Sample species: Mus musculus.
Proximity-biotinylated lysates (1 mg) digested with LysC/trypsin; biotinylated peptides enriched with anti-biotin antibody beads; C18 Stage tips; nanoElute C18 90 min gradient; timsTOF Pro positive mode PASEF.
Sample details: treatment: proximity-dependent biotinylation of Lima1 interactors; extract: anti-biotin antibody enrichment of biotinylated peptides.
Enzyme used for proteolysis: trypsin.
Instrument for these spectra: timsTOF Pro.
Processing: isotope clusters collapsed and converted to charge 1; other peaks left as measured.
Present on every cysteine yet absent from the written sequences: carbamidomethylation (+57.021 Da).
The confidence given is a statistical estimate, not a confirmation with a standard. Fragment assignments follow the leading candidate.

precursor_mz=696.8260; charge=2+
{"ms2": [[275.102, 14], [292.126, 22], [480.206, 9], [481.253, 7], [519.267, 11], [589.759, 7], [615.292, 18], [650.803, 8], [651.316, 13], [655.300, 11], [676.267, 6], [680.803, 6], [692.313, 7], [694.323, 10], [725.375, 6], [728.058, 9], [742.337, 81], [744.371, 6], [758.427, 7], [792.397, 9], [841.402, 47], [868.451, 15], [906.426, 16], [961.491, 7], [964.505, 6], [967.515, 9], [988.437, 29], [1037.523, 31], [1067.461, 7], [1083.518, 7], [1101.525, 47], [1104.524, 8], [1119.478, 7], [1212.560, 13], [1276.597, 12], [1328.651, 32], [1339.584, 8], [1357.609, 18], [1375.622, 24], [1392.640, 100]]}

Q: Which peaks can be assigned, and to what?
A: b2-NH3 275.102; b2 292.126; y10(2+) 615.292; b5 651.316; y5 655.300; y6 742.337; y7 841.402; y8 988.437; y9-CH4SO 1037.523; y9-H2O 1083.518; y9 1101.525; y10-NH3 1212.560; parent 1392.640

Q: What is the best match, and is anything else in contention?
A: YQLM(ox)VSETSYR
Assignment confidence: 99%